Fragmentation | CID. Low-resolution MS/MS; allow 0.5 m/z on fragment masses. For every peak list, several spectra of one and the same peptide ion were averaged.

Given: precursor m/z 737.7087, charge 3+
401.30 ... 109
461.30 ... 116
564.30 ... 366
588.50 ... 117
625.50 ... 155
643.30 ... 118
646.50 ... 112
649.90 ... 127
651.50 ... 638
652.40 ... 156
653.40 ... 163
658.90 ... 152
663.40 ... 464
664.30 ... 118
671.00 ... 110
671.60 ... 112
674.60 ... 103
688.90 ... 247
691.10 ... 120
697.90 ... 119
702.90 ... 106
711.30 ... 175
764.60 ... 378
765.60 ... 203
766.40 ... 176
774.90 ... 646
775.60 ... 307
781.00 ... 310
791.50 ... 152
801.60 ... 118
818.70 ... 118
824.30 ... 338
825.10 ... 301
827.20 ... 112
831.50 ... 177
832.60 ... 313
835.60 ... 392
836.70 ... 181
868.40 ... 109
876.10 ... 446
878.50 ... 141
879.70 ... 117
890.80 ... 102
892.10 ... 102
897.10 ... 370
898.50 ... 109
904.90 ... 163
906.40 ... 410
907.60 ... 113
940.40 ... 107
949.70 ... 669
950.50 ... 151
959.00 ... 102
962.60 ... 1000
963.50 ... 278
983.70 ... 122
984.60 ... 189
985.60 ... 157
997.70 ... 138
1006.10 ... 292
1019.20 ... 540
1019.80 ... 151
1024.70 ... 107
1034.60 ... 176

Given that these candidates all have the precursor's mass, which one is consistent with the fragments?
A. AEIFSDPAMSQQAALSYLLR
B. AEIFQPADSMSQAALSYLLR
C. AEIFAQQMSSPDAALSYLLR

A fits best. The matched b and y ions number 18 for A, 12 for B and 11 for C.

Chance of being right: 0.99
Annotated peaks:
401.30  y3
564.30  y4
651.50  y5
764.60  y6
835.60  y7
1034.60  y9
625.50  y11++
691.10  y12++
774.90  y14++
832.60  y15++
876.10  y16++
949.70  y17++
1006.10  y18++
461.30  b4
663.40  b6
831.50  b8
653.40  b12++
688.90  b13++
781.00  b15++
906.40  b17++
1019.20  b19++
897.10  b17-H2O++
962.60  b18++ or b9
652.40  y5 M+1
664.30  b6 M+1
765.60  y6 M+1
836.70  y7 M+1